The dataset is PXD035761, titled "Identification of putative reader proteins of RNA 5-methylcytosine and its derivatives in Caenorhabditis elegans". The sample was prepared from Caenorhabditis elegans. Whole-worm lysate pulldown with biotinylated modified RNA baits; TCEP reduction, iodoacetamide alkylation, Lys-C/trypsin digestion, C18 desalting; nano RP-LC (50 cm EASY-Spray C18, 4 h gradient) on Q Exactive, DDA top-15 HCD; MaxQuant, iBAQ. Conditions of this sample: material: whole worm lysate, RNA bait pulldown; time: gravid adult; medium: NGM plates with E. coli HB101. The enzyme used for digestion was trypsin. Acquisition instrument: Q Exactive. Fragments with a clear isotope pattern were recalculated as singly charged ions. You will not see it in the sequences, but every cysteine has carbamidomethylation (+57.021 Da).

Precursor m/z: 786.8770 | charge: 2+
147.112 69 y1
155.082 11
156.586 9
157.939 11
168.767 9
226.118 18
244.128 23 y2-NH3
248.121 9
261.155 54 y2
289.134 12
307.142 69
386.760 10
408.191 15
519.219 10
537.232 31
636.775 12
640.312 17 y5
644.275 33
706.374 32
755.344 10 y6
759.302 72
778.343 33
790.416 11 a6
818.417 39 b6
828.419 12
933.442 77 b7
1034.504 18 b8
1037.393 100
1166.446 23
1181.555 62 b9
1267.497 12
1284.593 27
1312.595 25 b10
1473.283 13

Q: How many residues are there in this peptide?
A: 12 residues.

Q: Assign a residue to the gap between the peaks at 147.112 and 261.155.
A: Delta = 114.043; match: asparagine (N) (residue mass 114.043).

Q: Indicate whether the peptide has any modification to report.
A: Yes. What should be reported: deamidation on N7.

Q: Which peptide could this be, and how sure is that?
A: RYEQQLN[+0.9840]TFMNK [very high, 99%]

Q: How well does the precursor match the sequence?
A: Computed m/z 786.8774, giving -0.5 ppm error.